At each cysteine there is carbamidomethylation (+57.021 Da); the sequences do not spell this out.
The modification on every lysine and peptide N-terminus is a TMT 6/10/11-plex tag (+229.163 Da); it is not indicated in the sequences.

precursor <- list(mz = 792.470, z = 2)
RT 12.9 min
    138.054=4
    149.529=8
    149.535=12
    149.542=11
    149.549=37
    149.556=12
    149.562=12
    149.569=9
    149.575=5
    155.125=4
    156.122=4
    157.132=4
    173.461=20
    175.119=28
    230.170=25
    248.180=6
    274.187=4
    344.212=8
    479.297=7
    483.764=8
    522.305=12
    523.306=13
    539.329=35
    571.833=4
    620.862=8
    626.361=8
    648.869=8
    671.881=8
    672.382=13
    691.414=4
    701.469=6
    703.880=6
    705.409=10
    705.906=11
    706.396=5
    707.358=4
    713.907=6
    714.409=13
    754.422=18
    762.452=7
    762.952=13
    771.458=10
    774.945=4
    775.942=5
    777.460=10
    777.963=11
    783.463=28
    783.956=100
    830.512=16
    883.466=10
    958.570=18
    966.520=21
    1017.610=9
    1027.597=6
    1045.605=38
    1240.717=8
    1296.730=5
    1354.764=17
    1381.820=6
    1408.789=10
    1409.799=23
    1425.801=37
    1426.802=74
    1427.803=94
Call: NKEQSPPGLR 99%
Modified residues: only the fixed ones
Elemental formula: C63[13C]8H120N18[15N]2O20
Observed mass: 1582.925 Da
Residues whose order the peaks leave open: P7-G8
Labelled peaks: y1 175.119, tag ion 230.170, b1 344.212, y5-NH3 522.305, b5++ 523.306, y5 539.329, b6++ 571.833, y9++ 620.862, y6 626.361, b8++ 648.869, b2 701.469, b9++ 705.409, b9++ 13C 705.906, y7 754.422, p-H2O++ 783.463, p-NH3++ 783.956, b3 830.512, y8 883.466, b4 958.570, a5 1017.610, b5-H2O 1027.597, b5 1045.605, y9 1240.717, b8 1296.730

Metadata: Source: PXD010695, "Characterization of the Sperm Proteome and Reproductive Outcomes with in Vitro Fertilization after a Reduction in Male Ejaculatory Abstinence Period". Sample organism: Homo sapiens. Recorded for this sample: material: sperm from semen; clinical group: normal. Protease for the digest: trypsin. For these measurements the instrument was Orbitrap Fusion and fragmentation was done by HCD.